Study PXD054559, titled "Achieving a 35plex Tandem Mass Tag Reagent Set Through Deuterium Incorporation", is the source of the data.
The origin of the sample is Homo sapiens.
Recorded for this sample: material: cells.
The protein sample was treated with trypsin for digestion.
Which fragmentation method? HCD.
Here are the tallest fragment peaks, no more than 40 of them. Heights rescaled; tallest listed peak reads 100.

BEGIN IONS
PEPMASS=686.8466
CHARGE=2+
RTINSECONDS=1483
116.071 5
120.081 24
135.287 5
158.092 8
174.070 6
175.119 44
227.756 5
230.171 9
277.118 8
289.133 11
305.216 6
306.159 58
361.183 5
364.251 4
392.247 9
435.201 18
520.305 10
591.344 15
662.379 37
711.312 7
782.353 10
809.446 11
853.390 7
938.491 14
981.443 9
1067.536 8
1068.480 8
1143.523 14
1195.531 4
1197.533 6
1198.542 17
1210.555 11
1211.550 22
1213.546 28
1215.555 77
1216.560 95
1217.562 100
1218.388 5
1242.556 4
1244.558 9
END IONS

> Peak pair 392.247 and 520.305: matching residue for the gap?
A residue mass of 128.059, that of glutamine (Q), matches the observed gap of 128.058.

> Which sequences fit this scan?
[+304.2071]-SQAAFEEMR
Match probability: 99%

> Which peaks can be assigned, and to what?
120.081 F immonium; 158.092 y1-NH3; 175.119 y1; 277.118 int FE; 289.133 y2-NH3; 305.216 cleaved tag; 306.159 y2; 364.251 a1; 392.247 b1; 435.201 y3; 520.305 b2; 591.344 b3; 662.379 b4; 711.312 y5; 782.353 y6; 809.446 b5; 853.390 y7; 938.491 b6; 981.443 y8; 1067.536 b7

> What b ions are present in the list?
b1, b2, b3, b4, b5, b6 and b7.

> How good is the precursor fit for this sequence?
theoretical_mz=686.8461; error=+0.7 ppm.

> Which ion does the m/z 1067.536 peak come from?
Assignment for m/z 1067.536: b7, i.e. the first 7 residues (SQAAFEE), charge 1+.

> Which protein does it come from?
Mineralocorticoid receptor (NR3C2, P08235), residues 888 to 896.